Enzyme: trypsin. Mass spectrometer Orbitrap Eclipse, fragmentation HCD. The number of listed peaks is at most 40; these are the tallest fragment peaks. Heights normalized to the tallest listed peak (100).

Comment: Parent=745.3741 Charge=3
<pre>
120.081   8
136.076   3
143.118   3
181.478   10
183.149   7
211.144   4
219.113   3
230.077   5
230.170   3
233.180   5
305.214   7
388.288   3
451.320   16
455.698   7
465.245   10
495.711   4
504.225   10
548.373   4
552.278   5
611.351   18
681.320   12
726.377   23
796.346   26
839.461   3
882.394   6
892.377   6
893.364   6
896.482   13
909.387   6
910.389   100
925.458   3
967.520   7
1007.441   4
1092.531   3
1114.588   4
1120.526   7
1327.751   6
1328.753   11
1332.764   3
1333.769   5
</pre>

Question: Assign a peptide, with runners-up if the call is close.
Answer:
1. [TMTpro]-C[Carbamidomethyl]SEDNPLFAGIDC[Carbamidomethyl]K[TMTpro] 99%

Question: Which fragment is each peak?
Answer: 451.32 is y1 | 611.35 is y2 | 726.38 is y3 | 839.46 is y4 | 896.48 is y5 | 967.52 is y6 | 1114.59 is y7 | 465.25 is b1 | 552.28 is b2 | 681.32 is b3 | 796.35 is b4 | 910.39 is b5 | 1007.44 is b6 | 1120.53 is b7 | 892.38 is b5-H2O | 893.36 is b5-NH3 | 882.39 is a5 | 1092.53 is a7 | 183.15 is internal-PL-CO | 211.14 is internal-PL | 219.11 is internal-FA | 230.08 is internal-DN | 120.08 is imm. F | 305.21 is tag ion